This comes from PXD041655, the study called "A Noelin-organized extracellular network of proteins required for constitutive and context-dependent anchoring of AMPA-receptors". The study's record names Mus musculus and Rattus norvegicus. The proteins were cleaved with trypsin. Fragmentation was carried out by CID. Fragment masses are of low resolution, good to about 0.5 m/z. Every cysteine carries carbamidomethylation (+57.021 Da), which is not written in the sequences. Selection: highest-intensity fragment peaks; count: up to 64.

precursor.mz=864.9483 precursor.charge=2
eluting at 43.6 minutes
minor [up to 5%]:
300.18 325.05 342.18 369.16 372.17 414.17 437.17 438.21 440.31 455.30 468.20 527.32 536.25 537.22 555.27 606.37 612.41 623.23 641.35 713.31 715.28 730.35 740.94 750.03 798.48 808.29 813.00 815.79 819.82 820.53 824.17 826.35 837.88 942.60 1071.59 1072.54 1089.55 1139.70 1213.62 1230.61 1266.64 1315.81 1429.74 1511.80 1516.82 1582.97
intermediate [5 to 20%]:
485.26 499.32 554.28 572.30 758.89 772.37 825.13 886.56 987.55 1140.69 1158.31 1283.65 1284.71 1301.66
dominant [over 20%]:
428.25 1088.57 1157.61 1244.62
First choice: IVSNASS(-h2o)TTNCLAPLAK
Estimated probability: 85%
Modifications: dehydration on S7 | Formula: C73H125N21O25S | Calculated monoisotopic mass: 1727.8876 Da | Bond coverage: 13 of 16 | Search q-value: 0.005 | Protein match: glyceraldehyde-3-phosphate dehydrogenase (phosphorylating) (A0ABK0L5J2) | Order taken from the database: I1-V2, P14-L15, A16-K17
Ions assigned:
ion	m/z
y4	428.25
y5	499.32
y6	612.41
y7	772.37
y8	886.56
y9	987.55
y10	1088.57
y11	1157.61
y12	1244.62
y13	1315.81
y14	1429.74
y15	1516.82
y15^2+	758.89
b3	300.18
b5	485.26
b6	572.30
b7	641.35
b12	1230.61
b13	1301.66
b15	1511.80
y11-18	1139.70
y11-17	1140.69
b5-17	468.20
b6-18	554.28
b7-18	623.23
b13-18	1283.65
b13-17	1284.71